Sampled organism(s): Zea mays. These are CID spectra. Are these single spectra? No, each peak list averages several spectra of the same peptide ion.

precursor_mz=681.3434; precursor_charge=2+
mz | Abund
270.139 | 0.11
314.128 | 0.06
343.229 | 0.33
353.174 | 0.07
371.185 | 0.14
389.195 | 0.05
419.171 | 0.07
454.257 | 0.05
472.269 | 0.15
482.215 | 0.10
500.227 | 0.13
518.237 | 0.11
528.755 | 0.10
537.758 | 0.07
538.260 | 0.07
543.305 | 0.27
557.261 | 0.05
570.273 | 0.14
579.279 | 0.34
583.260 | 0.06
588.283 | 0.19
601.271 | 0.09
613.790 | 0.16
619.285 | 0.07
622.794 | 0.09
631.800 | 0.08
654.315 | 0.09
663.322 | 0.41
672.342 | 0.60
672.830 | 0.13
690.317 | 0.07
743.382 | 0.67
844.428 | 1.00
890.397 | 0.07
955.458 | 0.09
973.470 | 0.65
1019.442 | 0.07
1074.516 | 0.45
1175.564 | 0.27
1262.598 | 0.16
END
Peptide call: VSTTETAEAEPVK, 99%
Modified residues: none; Elemental formula: C57H96N14O24
Annotation: 343.23 (y3), 472.27 (y4), 543.31 (y5), 672.34 (y6), 743.38 (y7), 844.43 (y8), 973.47 (y9), 1074.52 (y10), 537.76 (y10++), 1175.56 (y11), 588.28 (y11++), 1262.60 (y12), 631.80 (y12++), 389.20 (b4), 518.24 (b5), 619.29 (b6), 690.32 (b7), 890.40 (b9), 1019.44 (b10), 454.26 (y4-H2O), 955.46 (y9-H2O), 528.76 (y10-H2O++), 579.28 (y11-H2O++), 622.79 (y12-H2O++), 270.14 (b3-H2O), 371.19 (b4-H2O), 500.23 (b5-H2O), 601.27 (b6-H2O), 419.17 (internal-STTE), 538.26 (y10++ 13C)